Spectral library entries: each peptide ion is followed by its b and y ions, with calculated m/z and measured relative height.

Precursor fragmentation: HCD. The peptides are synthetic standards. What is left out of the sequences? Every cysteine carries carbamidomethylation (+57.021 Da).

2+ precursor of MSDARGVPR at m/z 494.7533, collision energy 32
picco 175.12 int. 1000 (y1)
picco 219.08 int. 400 (b2)
picco 272.17 int. 900 (y2)
picco 292.68 int. 200 (y5++)
picco 328.20 int. 10000 (y6++)
picco 334.11 int. 200 (b3)
picco 371.24 int. 200 (y3)
picco 385.72 int. 500 (y7++)
picco 428.26 int. 900 (y4)
picco 561.24 int. 200 (b5)
picco 618.27 int. 100 (b6)
picco 717.33 int. 1000 (b7)
picco 814.39 int. 300 (b8)
picco 857.46 int. 100 (y8)

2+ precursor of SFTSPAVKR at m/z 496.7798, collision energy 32
picco 175.12 int. 1899 (y1)
picco 235.11 int. 3401 (b2)
picco 285.69 int. 2500 (y5++)
picco 303.21 int. 400 (y2)
picco 329.21 int. 1000 (y6++)
picco 336.16 int. 800 (b3)
picco 379.73 int. 900 (y7++)
picco 402.28 int. 400 (y3)
picco 453.26 int. 400 (y8++)
picco 473.32 int. 800 (y4)
picco 570.37 int. 8301 (y5)
picco 657.40 int. 5498 (y6)
picco 758.45 int. 10000 (y7)

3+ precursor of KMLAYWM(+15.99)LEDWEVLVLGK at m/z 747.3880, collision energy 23
picco 147.11 int. 600 (y1)
picco 204.13 int. 7402 (y2)
picco 260.14 int. 200 (b2)
picco 314.72 int. 100 (y6++)
picco 317.22 int. 7900 (y3)
picco 373.23 int. 1700 (b3)
picco 379.24 int. 100 (y7++)
picco 397.21 int. 600 (b6++)
picco 416.29 int. 5298 (y4)
picco 444.26 int. 3301 (b4)
picco 470.72 int. 6401 (b7++)
picco 472.28 int. 2700 (y8++)
picco 527.27 int. 1600 (b8++)
picco 529.37 int. 5498 (y5)
picco 529.80 int. 800 (y9++)
picco 591.79 int. 3701 (b9++)
picco 594.32 int. 700 (y10++)
picco 607.33 int. 5698 (b5)
picco 628.44 int. 8198 (y6)
picco 649.30 int. 3899 (b10++)
picco 650.86 int. 1400 (y11++)
picco 724.38 int. 1700 (y12++)
picco 742.34 int. 3601 (b11++)
picco 757.48 int. 9800 (y7)
picco 793.41 int. 3899 (b6)
picco 806.86 int. 4800 (b12++)
picco 817.42 int. 3301 (y13++)
picco 856.40 int. 3999 (b13++)
picco 898.95 int. 1600 (y14++)
picco 912.94 int. 3000 (b14++)
picco 934.47 int. 600 (y15++)
picco 940.44 int. 4600 (b7)
picco 943.56 int. 5601 (y8)
picco 962.47 int. 3401 (b15++)
picco 991.01 int. 400 (y16++)
picco 1019.01 int. 800 (b16++)
picco 1053.53 int. 2600 (b8)
picco 1058.59 int. 10000 (y9)
picco 1182.57 int. 1801 (b9)
picco 1187.63 int. 3701 (y10)
picco 1297.60 int. 2900 (b10)
picco 1300.71 int. 3201 (y11)
picco 1447.75 int. 200 (y12)
picco 1483.67 int. 500 (b11)

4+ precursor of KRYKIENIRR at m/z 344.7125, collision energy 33
picco 175.12 int. 10000 (y1)
picco 279.68 int. 1500 (y4++)
picco 344.20 int. 4700 (y5++)
picco 345.23 int. 2600 (b5++)
picco 400.74 int. 4600 (y6++)
picco 401.24 int. 1801 (b9+++)
picco 416.58 int. 1700 (y9+++)
picco 448.27 int. 3000 (b3)
picco 464.79 int. 1000 (y7++)
picco 546.32 int. 900 (y8++)

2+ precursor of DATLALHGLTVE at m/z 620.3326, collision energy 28
picco 148.06 int. 10000 (y1)
picco 187.07 int. 2400 (b2)
picco 247.13 int. 6001 (y2)
picco 288.12 int. 3899 (b3)
picco 348.18 int. 1300 (y3)
picco 401.20 int. 700 (b4)
picco 446.75 int. 100 (b9++)
picco 472.24 int. 1000 (b5)
picco 497.27 int. 900 (b10++)
picco 518.28 int. 400 (y5)
picco 527.30 int. 200 (y10++)
picco 562.82 int. 100 (y11++)
picco 585.32 int. 400 (b6)
picco 655.34 int. 1100 (y6)
picco 722.38 int. 1400 (b7)
picco 768.43 int. 1600 (y7)
picco 779.40 int. 1400 (b8)
picco 839.46 int. 3201 (y8)
picco 892.49 int. 4600 (b9)
picco 952.55 int. 2000 (y9)
picco 993.54 int. 5400 (b10)
picco 1053.59 int. 1100 (y10)
picco 1092.60 int. 1200 (b11)

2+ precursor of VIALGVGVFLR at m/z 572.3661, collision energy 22
picco 175.12 int. 300 (y1)
picco 213.16 int. 4800 (b2)
picco 284.20 int. 4199 (b3)
picco 288.20 int. 200 (y2)
picco 397.28 int. 1801 (b4)
picco 430.77 int. 300 (y8++)
picco 435.27 int. 900 (y3)
picco 454.30 int. 900 (b5)
picco 466.29 int. 1500 (y9++)
picco 522.83 int. 500 (y10++)
picco 534.34 int. 500 (y4)
picco 553.37 int. 1400 (b6)
picco 591.36 int. 4500 (y5)
picco 610.39 int. 300 (b7)
picco 690.43 int. 1500 (y6)
picco 709.46 int. 300 (b8)
picco 747.45 int. 7998 (y7)
picco 856.53 int. 200 (b9)
picco 860.54 int. 2900 (y8)
picco 931.57 int. 10000 (y9)
picco 1044.66 int. 300 (y10)

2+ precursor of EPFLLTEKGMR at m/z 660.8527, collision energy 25
picco 175.12 int. 1111 (y1)
picco 363.18 int. 2222 (y3)
picco 474.27 int. 2222 (y8++)
picco 487.26 int. 1111 (b4)
picco 491.28 int. 2222 (y4)
picco 547.80 int. 5557 (y9++)
picco 596.33 int. 5557 (y10++)
picco 600.34 int. 1111 (b5)
picco 620.32 int. 2222 (y5)
picco 721.37 int. 10000 (y6)
picco 834.45 int. 10000 (y7)
picco 947.53 int. 3333 (y8)
picco 1094.60 int. 2222 (y9)

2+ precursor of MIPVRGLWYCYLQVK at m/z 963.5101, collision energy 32
picco 147.11 int. 10000 (y1)
picco 245.13 int. 6299 (b2)
picco 246.18 int. 9302 (y2)
picco 374.24 int. 4600 (y3)
picco 487.32 int. 3501 (y4)
picco 597.35 int. 2100 (b5)
picco 638.82 int. 3501 (b10++)
picco 650.39 int. 2200 (y5)
picco 654.38 int. 700 (b6)
picco 720.35 int. 2800 (b11++)
picco 767.46 int. 2900 (b7)
picco 776.89 int. 1200 (b12++)
picco 810.42 int. 2200 (y6)
picco 840.92 int. 700 (b13++)
picco 841.45 int. 9399 (y13++)
picco 890.46 int. 900 (b14++)
picco 897.99 int. 1200 (y14++)
picco 953.54 int. 4900 (b8)
picco 973.48 int. 1801 (y7)
picco 1116.60 int. 6699 (b9)
picco 1159.56 int. 1700 (y8)
picco 1276.63 int. 5200 (b10)
picco 1329.67 int. 1200 (y10)
picco 1439.70 int. 6699 (b11)
picco 1552.78 int. 8799 (b12)
picco 1680.84 int. 5200 (b13)
picco 1779.91 int. 1200 (b14)

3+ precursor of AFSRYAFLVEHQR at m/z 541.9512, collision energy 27
picco 175.12 int. 900 (y1)
picco 219.11 int. 500 (b2)
picco 220.62 int. 1600 (y3++)
picco 285.14 int. 1000 (y4++)
picco 303.18 int. 1600 (y2)
picco 334.68 int. 4399 (y5++)
picco 348.68 int. 800 (b6++)
picco 391.22 int. 1899 (y6++)
picco 422.21 int. 1100 (b7++)
picco 440.24 int. 4800 (y3)
picco 464.75 int. 2900 (y7++)
picco 478.75 int. 1300 (b8++)
picco 528.29 int. 500 (b9++)
picco 569.28 int. 10000 (y4)
picco 625.31 int. 200 (b5)
picco 661.34 int. 800 (b11++)
picco 668.35 int. 9199 (y5)
picco 696.35 int. 3301 (b6)
picco 703.37 int. 3999 (y11++)
picco 725.37 int. 500 (b12++)
picco 776.90 int. 1200 (y12++)
picco 781.43 int. 2500 (y6)
picco 843.41 int. 8701 (b7)
picco 928.50 int. 1000 (y7)
picco 956.50 int. 7202 (b8)
picco 1055.57 int. 1500 (b9)
picco 1184.61 int. 1300 (b10)

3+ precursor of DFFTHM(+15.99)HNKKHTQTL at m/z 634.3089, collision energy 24
picco 233.15 int. 2000 (y2)
picco 263.10 int. 3999 (b2)
picco 695.85 int. 2000 (y11++)
picco 746.38 int. 6001 (y12++)
picco 819.91 int. 10000 (y13++)
picco 834.89 int. 3999 (b13++)

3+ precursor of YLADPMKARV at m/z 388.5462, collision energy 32
picco 118.09 int. 100 (y1)
picco 274.19 int. 200 (y2)
picco 277.15 int. 700 (b2)
picco 302.68 int. 400 (y5++)
picco 345.22 int. 1500 (y3)
picco 351.21 int. 10000 (y6++)
picco 408.72 int. 1200 (y7++)
picco 444.24 int. 1000 (y8++)
picco 463.22 int. 200 (b4)
picco 473.32 int. 4700 (y4)
picco 500.78 int. 700 (y9++)
picco 604.36 int. 4199 (y5)
picco 701.41 int. 5098 (y6)
picco 816.44 int. 700 (y7)
picco 887.48 int. 300 (y8)

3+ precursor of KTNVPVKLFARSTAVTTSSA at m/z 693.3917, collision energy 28
picco 177.09 int. 6699 (y2)
picco 230.15 int. 200 (b2)
picco 264.12 int. 2100 (y3)
picco 365.17 int. 700 (y4)
picco 440.78 int. 300 (b8++)
picco 443.26 int. 1899 (b4)
picco 466.21 int. 700 (y5)
picco 627.89 int. 400 (b11++)
picco 639.38 int. 700 (b6)
picco 721.93 int. 400 (b13++)
picco 757.45 int. 2800 (b14++)
picco 767.48 int. 400 (b7)
picco 806.98 int. 10000 (b15++)
picco 818.46 int. 300 (y16++)
picco 857.50 int. 7100 (b16++)
picco 908.03 int. 5601 (b17++)
picco 951.54 int. 4700 (b18++)
picco 975.54 int. 600 (y19++)
picco 995.06 int. 600 (b19++)

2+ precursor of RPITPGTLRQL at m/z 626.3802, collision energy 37
picco 132.10 int. 1158 (y1)
picco 254.16 int. 526 (b2)
picco 260.16 int. 1053 (y2)
picco 362.21 int. 211 (b7++)
picco 367.25 int. 842 (b3)
picco 392.74 int. 526 (y7++)
picco 416.26 int. 632 (y3)
picco 468.29 int. 2737 (b4)
picco 496.80 int. 6631 (b9++)
picco 529.35 int. 421 (y4)
picco 548.33 int. 1895 (y10++)
picco 560.83 int. 3157 (b10++)
picco 622.37 int. 1263 (b6)
picco 687.41 int. 526 (y6)
picco 723.41 int. 3684 (b7)
picco 784.47 int. 6421 (y7)
picco 836.50 int. 3369 (b8)
picco 885.52 int. 3684 (y8)
picco 998.60 int. 1578 (y9)
picco 1095.65 int. 10000 (y10)